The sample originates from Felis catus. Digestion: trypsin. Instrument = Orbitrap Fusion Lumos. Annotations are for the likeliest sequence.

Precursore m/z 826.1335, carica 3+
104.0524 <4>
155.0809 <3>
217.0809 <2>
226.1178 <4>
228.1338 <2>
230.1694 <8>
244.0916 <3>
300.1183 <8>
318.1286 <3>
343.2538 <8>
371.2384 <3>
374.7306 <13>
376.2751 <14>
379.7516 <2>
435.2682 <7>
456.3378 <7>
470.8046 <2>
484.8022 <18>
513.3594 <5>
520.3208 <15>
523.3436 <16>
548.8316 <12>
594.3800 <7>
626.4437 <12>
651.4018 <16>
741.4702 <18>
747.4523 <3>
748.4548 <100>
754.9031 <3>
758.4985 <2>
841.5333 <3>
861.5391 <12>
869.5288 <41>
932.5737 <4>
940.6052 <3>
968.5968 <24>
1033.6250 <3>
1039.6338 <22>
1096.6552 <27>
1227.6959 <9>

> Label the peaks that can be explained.
| m/z | ion |
|---|---|
| 104.0524 | immonium M |
| 155.0809 | internal PG |
| 217.0809 | internal SE |
| 226.1178 | internal PGA |
| 228.1338 | internal QV |
| 230.1694 | intact tag |
| 244.0916 | internal DQ |
| 300.1183 | internal SET-H2O |
| 318.1286 | internal SET |
| 343.2538 | b1+ |
| 374.7306 | y5++ |
| 376.2751 | y1+ |
| 456.3378 | b2+ |
| 513.3594 | b3+ |
| 523.3436 | y2+ |
| 594.3800 | y3+ |
| 626.4437 | b4+ |
| 651.4018 | y4+ |
| 741.4702 | b5+ |
| 748.4548 | y5+ |
| 754.9031 | y13++ |
| 841.5333 | a6+ |
| 861.5391 | y6+ |
| 869.5288 | b6+ |
| 932.5737 | y7+ |
| 940.6052 | a7+ |
| 968.5968 | b7+ |
| 1033.6250 | y8+ |
| 1039.6338 | b8+ |
| 1096.6552 | b9+ |
| 1227.6959 | b10+ |

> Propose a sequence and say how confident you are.
1. [TMT6plex]-IIGLDQVAGMSETALPGAFK[TMT6plex]	0.99